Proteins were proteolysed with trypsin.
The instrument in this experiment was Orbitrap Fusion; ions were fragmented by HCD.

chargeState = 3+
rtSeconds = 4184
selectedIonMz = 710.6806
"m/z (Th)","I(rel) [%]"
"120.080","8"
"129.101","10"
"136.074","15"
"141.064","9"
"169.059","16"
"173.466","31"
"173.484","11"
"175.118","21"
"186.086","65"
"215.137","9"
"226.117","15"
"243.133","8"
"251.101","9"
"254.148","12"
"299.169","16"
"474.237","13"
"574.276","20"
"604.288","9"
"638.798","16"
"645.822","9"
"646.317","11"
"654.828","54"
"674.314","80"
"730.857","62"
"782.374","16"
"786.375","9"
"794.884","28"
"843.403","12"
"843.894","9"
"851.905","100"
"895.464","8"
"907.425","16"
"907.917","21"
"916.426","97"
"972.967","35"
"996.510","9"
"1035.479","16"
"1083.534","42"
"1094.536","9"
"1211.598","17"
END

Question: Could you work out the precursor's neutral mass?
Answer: In daltons, 2129.020, from (m/z − 1.00728) × 3.

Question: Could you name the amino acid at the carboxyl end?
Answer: R, that is, arginine.

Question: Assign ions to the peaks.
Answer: 175.12: y1, 474.24: y8++, 574.28: y10++, 638.80: y11++, 674.31: y12++, 730.86: y13++, 794.88: y14++, 851.91: y15++, 916.43: y16++, 972.97: y17++, 186.09: b2, 299.17: b3, 786.38: y14-NH3++, 907.43: y16-H2O++, 907.92: y16-NH3++, 169.06: b2-NH3, 215.14: LE-CO internal, 243.13: LE internal

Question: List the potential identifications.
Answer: ANLENQIAEAEERGEMAVR
Confidence: 99%

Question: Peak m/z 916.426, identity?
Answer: The peak at m/z 916.426 is the ion y16++, which here means the last 16 residues (ENQIAEAEERGEMAVR), charge 2+.